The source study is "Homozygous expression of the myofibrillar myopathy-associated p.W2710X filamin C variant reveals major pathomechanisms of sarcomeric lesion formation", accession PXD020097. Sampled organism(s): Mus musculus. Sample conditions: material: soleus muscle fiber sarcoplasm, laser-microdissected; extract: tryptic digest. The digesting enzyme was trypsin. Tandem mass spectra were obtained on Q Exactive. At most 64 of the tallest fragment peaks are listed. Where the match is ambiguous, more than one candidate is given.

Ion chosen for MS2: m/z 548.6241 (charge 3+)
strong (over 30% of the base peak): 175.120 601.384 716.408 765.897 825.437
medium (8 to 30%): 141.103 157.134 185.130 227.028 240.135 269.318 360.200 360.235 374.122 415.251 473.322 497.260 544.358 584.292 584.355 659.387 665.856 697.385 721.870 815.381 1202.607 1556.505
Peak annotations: 175.120: y1 | 360.235: y2 | 473.322: y3 | 601.384: y4 | 716.408: y5 | 415.251: y6++ | 1202.607: y9 | 665.856: y10++ | 765.897: y12++ | 185.130: b2 | 815.381: b7 | 584.355: y4-NH3 | 721.870: y11-NH3++ | 157.134: a2 | 374.122: int DEE
Match: IAEKDEEIDQLK(cam)R (good, 90%)
Modifications: carbamidomethylation on K12 | Monoisotopic mass: 1642.8526 Da